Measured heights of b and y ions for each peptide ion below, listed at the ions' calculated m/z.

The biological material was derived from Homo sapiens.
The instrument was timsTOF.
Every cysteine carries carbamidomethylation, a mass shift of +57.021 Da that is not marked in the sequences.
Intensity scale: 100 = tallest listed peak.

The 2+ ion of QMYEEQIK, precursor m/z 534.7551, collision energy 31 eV
260.197/40% = y2
388.255/31% = y3
423.170/34% = b3
517.298/57% = y4
646.341/100% = y5
809.404/73% = y6
922.398/23% = b7
940.444/33% = y7

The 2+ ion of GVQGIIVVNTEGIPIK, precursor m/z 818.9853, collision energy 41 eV
285.156/30% = b3
342.177/33% = b4
357.250/43% = y3
455.261/100% = b5
470.334/27% = y4
527.355/27% = y5
568.345/42% = b6
656.398/17% = y6
667.414/38% = b7
757.445/28% = y7
766.482/34% = b8
871.488/58% = y8
970.557/10% = y9
981.573/14% = b10
1069.625/86% = y10
1110.615/36% = b11
1167.637/15% = b12
1182.709/65% = y11
1280.721/14% = b13
1295.793/36% = y12
1352.815/28% = y13

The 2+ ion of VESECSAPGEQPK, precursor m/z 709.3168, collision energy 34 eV
229.118/19% = b2
244.166/16% = y2
316.150/100% = b3
372.224/44% = y3
445.193/73% = b4
501.267/26% = y4
558.288/13% = y5
605.224/26% = b5
655.341/81% = y6
692.256/39% = b6
726.378/50% = y7
763.293/29% = b7
813.410/35% = y8
860.345/28% = b8
973.441/70% = y9
1046.410/15% = b10
1102.483/39% = y10
1174.468/16% = b11
1189.515/65% = y11

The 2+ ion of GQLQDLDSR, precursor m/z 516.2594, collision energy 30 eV
262.151/18% = y2
299.171/15% = b3
377.178/31% = y3
427.230/36% = b4
490.262/18% = y4
542.257/8% = b5
605.289/100% = y5
733.348/56% = y6
770.368/15% = b7
846.432/87% = y7

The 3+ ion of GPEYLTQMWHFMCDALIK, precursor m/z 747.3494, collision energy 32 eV
284.124/24% = b3
447.187/68% = b4
560.271/39% = b5
567.775/44% = y9²⁺
660.815/70% = y10²⁺
661.319/45% = b6
789.378/30% = b7
790.365/100% = y12²⁺
840.888/63% = y13²⁺
841.352/98% = b13²⁺
850.416/24% = y7
897.430/32% = y14²⁺
978.962/34% = y15²⁺
997.485/21% = y8
1043.483/81% = y16²⁺
1134.543/43% = y9

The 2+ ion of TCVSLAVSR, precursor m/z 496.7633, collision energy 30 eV
262.086/11% = b2
361.154/17% = b3
361.219/24% = y3
432.257/17% = y4
448.186/5% = b4
545.341/12% = y5
632.307/6% = b6
632.373/100% = y6
731.376/5% = b7
731.441/51% = y7
891.472/5% = y8

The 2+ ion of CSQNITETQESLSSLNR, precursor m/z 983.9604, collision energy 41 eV
289.162/41% = y2
376.129/65% = b3
489.278/88% = y4
490.171/100% = b4
576.310/35% = y5
603.255/89% = b5
689.394/92% = y6
704.303/100% = b6
776.426/63% = y7
833.346/92% = b7
905.469/72% = y8
934.393/46% = b8
1033.527/43% = y9
1062.452/69% = b9
1134.575/41% = y10
1191.495/45% = b10
1263.618/62% = y11
1364.665/41% = y12
1391.611/62% = b12
1565.675/38% = b14
1591.792/46% = y14

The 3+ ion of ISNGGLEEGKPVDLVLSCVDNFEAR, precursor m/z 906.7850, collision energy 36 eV
315.166/26% = b3
372.188/43% = b4
375.199/100% = y3
429.209/25% = b5
505.722/48% = y8²⁺
522.267/36% = y4
542.293/37% = b6
549.238/20% = y9²⁺
591.312/48% = b12²⁺
605.780/68% = y10²⁺
636.310/27% = y5
648.825/41% = b13²⁺
655.314/31% = y11²⁺
671.336/52% = b7
705.367/51% = b14²⁺
711.856/39% = y12²⁺
751.337/63% = y6
754.901/61% = b15²⁺
800.378/81% = b8
811.443/37% = b16²⁺
850.405/54% = y7
854.959/46% = b17²⁺
857.400/15% = b9
867.430/29% = y15²⁺
934.975/43% = b18²⁺
959.988/23% = y17²⁺
984.509/26% = b19²⁺
985.495/32% = b10
1010.436/37% = y8
1024.510/21% = y18²⁺
1042.022/44% = b20²⁺
1082.548/41% = b11
1097.468/45% = y9
1145.573/35% = y20²⁺
1172.578/29% = b22²⁺
1174.084/68% = y21²⁺
1202.594/26% = y22²⁺
1210.552/29% = y10
1237.099/15% = b23²⁺
1259.616/38% = y23²⁺
1303.132/27% = y24²⁺
1309.620/25% = y11
1409.727/21% = b14
1422.705/26% = y12
1508.796/14% = b15
1537.732/14% = y13
1621.880/29% = b16

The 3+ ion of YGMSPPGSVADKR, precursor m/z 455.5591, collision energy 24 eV
221.092/36% = b2
415.230/100% = y8²⁺
418.241/75% = y3
439.165/27% = b4
463.756/84% = y9²⁺
489.278/61% = y4
601.303/39% = y12²⁺
675.378/54% = y6
732.400/29% = y7
829.453/32% = y8

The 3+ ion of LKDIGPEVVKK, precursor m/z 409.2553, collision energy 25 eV
264.163/58% = b5²⁺
275.208/84% = y2
350.224/100% = y6²⁺
357.213/51% = b3
374.276/54% = y3
378.734/39% = y7²⁺
470.297/35% = b4
473.345/35% = y4
492.790/55% = y9²⁺
527.319/50% = b5
556.837/90% = y10²⁺
602.387/35% = y5
624.372/18% = b6
699.440/44% = y6
753.414/81% = b7
756.461/68% = y7
852.483/50% = b8
869.545/47% = y8
984.572/35% = y9

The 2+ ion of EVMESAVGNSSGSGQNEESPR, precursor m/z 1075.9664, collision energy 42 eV
272.172/82% = y2
359.204/83% = y3
488.246/73% = y4
489.201/34% = b4
576.233/67% = b5
647.271/63% = b6
731.332/100% = y6
746.339/53% = b7
803.360/41% = b8
916.412/68% = y8
917.403/49% = b9
1003.444/37% = y9
1060.465/58% = y10
1091.467/49% = b11
1147.497/53% = y11
1234.529/43% = y12
1235.521/35% = b13
1292.542/58% = b14
1405.594/36% = y14